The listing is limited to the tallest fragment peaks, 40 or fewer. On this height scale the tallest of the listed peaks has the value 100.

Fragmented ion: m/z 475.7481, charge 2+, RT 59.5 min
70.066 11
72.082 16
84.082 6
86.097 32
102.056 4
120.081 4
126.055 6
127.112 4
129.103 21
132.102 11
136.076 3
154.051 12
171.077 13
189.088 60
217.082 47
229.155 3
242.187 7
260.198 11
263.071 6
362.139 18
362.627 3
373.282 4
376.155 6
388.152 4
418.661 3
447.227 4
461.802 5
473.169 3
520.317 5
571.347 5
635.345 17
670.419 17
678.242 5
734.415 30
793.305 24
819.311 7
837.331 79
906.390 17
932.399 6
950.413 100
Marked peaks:
y1 132.102
y2 260.198
y3 373.282
y4 520.317
y5 635.345
y6 734.415
b2 217.082
y2-H2O 242.187
y5-CH4SO 571.347
y6-CH4SO 670.419
a2 189.088
int(VDM[Oxidation]) 362.139
int(DM[Oxidation]L) 376.155
imm V 72.082
imm K-NH3 84.082
imm L/I 86.097
imm E 102.056
Shortlist:
  SEVDM[Oxidation]LKI - 99%
PTMs: oxidation on M5
Elemental formula: C40H71N9O15S
Precursor error: +2.7 ppm
Matched intensity: 46%
Bonds covered: 6 of 7
Observed mass: 949.482 Da
Stretches of unproven order: S1-E2

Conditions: The sample was taken from Homo sapiens. Tissue or cell lysis in CHAPS buffer, MHC I immunoprecipitation with W6/32 antibody beads, acid elution, C18 stage-tip peptide isolation; nanoLC-MS/MS on Orbitrap (Q Exactive HF / HF-X), positive mode, data-dependent acquisition. Sample conditions: extract: MHC class I immunoprecipitated peptides. Proteolytic digestion was not part of the sample preparation.